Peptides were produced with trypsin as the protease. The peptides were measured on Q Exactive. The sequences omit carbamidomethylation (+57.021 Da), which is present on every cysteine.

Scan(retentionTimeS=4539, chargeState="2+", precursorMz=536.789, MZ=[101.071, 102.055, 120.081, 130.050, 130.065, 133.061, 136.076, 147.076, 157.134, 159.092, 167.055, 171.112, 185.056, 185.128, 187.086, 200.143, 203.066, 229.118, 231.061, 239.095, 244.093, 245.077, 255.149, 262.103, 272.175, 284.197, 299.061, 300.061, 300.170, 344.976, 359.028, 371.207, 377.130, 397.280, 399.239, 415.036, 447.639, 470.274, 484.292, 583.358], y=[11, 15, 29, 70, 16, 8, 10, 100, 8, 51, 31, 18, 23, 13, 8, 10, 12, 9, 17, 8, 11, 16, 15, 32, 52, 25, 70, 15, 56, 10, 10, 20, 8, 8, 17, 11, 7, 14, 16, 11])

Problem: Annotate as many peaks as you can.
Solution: immonium Q at 101.071, y1-NH3 at 130.050, y1 at 147.076, int AL-CO at 157.134, immonium W at 159.092, int VA at 171.112, int AL at 185.128, int DD-CO at 203.066, int ID at 229.118, int DD at 231.061, y2-H2O at 244.093, y2-NH3 at 245.077, y2 at 262.103, a2 at 272.175, int LVA at 284.197, b2 at 300.170, y3 at 377.130, int LVAL at 397.280, b3 at 399.239, b4 at 470.274, b5 at 583.358

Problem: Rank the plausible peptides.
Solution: WLVALIDDQ (prob. 0.99)

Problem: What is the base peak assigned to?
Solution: You are looking at y1 at m/z 147.076, which corresponds to the last residue (Q), charge 1+.